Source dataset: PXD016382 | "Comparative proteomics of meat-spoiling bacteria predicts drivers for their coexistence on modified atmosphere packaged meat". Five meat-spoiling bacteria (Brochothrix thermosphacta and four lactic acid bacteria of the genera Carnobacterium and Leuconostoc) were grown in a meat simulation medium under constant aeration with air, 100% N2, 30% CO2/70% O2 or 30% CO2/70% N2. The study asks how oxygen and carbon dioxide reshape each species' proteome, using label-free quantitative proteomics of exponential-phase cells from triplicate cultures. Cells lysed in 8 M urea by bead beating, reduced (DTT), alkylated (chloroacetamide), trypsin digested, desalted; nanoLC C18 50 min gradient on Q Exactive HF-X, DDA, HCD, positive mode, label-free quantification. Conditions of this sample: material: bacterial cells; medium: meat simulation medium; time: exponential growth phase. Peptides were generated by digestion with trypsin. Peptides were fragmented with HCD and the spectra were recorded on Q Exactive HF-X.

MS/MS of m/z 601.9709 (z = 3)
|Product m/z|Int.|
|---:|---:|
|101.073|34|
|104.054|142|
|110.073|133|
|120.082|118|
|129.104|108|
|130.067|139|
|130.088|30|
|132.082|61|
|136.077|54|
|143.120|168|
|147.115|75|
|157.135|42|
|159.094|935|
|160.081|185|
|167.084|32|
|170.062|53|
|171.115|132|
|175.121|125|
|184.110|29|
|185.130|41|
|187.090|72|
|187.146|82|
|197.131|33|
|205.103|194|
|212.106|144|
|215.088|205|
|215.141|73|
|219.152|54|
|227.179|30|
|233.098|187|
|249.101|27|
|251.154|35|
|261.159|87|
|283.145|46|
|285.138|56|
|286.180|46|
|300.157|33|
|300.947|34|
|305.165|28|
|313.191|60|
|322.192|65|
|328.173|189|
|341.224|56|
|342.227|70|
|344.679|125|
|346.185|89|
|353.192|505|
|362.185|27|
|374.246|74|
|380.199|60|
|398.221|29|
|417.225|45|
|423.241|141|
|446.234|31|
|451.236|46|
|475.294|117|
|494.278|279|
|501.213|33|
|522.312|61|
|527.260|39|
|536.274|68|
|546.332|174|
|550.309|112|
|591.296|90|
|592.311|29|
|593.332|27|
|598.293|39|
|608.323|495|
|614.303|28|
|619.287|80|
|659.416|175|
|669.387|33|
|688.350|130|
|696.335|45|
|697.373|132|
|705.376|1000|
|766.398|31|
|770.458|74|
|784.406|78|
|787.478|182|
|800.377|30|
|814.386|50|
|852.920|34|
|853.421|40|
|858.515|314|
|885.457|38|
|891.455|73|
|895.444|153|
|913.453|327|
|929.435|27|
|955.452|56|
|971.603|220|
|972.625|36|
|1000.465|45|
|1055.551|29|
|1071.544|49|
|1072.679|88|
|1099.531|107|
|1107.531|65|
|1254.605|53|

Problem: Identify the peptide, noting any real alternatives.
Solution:
1. VAELHFSEWPNATFR - very high, 99%

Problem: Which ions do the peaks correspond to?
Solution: y6+ = 705.38, immonium W = 159.09, y6++ = 353.19, y5+ = 608.32, b8+ = 913.45, y4+ = 494.28, a2+ = 143.12, b8-H2O+ = 895.44, internal PN = 212.11, y3+ = 423.24, immonium H = 110.07, b6+ = 697.37, b2+ = 171.12, y6-NH3+ = 688.35, y1+ = 175.12, y6-NH3++ = 344.68, immonium F = 120.08, b5+ = 550.31, b9+ = 1099.53, y5-NH3+ = 591.30, y10-NH3++ = 619.29, b7+ = 784.41, y7+ = 891.46, y2+ = 322.19, y9+ = 1107.53, a5+ = 522.31, internal ELH = 380.20, internal HF = 285.14, y10+ = 1254.61, a9+ = 1071.54, internal AELH = 451.24, internal PNA = 283.15, y11++ = 696.34, y14++ M+1 = 853.42, a8+ = 885.46, internal LH = 251.15, y14++ = 852.92, b3+ = 300.16, internal HFSE = 501.21, y7++ = 446.23, b7-H2O+ = 766.40, internal LHF = 398.22, internal PN-CO = 184.11, y2-NH3+ = 305.17, internal ELH-H2O = 362.19